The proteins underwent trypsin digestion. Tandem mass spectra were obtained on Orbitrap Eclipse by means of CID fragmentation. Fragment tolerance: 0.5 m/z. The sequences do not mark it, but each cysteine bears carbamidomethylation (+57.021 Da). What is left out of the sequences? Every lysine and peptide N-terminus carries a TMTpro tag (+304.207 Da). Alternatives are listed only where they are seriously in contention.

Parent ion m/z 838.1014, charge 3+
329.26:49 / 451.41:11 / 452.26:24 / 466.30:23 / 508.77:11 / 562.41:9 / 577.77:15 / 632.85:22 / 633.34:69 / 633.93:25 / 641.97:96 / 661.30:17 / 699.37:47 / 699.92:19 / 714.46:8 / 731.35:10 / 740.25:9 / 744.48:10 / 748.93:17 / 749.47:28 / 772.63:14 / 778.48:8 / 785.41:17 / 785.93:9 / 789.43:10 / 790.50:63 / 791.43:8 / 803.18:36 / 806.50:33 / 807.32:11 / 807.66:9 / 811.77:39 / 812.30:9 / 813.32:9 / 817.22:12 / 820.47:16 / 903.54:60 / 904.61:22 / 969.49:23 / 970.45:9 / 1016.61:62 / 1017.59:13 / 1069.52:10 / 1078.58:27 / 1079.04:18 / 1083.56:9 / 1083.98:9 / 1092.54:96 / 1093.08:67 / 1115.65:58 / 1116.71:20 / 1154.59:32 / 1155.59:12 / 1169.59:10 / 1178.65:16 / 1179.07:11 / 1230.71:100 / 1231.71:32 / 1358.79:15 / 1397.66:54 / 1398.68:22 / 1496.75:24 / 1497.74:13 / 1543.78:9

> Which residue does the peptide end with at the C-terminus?
R = arginine.

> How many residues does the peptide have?
20 residues long.

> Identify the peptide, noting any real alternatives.
EAGVELIVDQGQYGPWHPGR [0.99]

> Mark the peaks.
- 329.26: y3
- 466.30: y4
- 749.47: y6
- 806.50: y7
- 969.49: y8
- 1154.59: y10
- 577.77: y10++
- 641.97: y11++
- 1397.66: y12
- 699.37: y12++
- 1496.75: y13
- 748.93: y13++
- 562.41: b3
- 661.30: b4
- 790.50: b5
- 903.54: b6
- 1016.61: b7
- 1115.65: b8
- 1230.71: b9
- 1358.79: b10
- 1543.78: b12
- 772.63: b12++
- 1092.54: b17++
- 1169.59: b19++
- 731.35: y6-H2O
- 789.43: y7-NH3
- 1083.56: b17-H2O++
- 791.43: b5 iso1
- 807.32: y7 iso1
- 904.61: b6 iso1
- 970.45: y8 iso1
- 1017.59: b7 iso1
- 1116.71: b8 iso1
- 1155.59: y10 iso1
- 1231.71: b9 iso1
- 1398.68: y12 iso1
- 1497.74: y13 iso1

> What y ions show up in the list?
y3, y4, y6, y7, y8, y10, y11, y12 and y13.